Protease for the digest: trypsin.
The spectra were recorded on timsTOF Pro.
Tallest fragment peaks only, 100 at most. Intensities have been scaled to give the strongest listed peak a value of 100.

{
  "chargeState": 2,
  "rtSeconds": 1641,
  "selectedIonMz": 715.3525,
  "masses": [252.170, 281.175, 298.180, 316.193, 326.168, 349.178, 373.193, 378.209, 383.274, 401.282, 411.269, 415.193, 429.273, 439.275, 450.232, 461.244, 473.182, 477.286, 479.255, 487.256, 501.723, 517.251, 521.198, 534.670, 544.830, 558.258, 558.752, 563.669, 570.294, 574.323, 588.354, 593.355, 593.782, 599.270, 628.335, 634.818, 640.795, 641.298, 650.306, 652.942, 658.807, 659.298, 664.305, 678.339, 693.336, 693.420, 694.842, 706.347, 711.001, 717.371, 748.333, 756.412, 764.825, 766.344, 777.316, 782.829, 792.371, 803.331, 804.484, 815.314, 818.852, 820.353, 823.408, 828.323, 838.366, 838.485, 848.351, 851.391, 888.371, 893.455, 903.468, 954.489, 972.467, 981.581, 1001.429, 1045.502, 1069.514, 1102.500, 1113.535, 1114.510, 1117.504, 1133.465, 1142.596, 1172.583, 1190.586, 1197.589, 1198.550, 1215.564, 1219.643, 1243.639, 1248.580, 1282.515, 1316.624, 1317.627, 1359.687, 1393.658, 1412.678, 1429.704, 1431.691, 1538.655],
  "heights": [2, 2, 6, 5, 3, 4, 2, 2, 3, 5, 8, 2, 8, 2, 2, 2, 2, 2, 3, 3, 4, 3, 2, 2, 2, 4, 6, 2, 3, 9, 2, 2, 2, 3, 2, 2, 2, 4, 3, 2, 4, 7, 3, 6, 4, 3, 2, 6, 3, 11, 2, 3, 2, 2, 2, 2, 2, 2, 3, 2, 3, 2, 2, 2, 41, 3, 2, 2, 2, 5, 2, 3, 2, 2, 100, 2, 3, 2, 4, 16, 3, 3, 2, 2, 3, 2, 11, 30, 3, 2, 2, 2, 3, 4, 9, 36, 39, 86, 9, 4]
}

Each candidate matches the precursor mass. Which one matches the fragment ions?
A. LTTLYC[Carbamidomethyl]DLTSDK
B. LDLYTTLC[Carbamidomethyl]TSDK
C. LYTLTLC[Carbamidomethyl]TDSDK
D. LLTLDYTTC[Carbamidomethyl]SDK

Candidate A. b and y ions matched in the spectrum: 10 for A, 3 for B, 5 for C and 3 for D.

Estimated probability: 0.99
Fragment matches: 1001.429 y8; 1429.704 precursor; 838.366 y7; 1215.564 y10; 1114.510 y9; 1198.550 y10-17; 574.323 b5-18; 429.273 b4; 411.269 b4-18; 298.180 b3-18; 678.339 y6; 706.347 precursor-18(2+); 316.193 b3; 349.178 y3; 1317.627 y11 M+1; 658.807 y11(2+); 599.270 y10-18(2+); 650.306 y11-17(2+); 1316.624 y11; 479.255 internal TTLY; 820.353 y7-18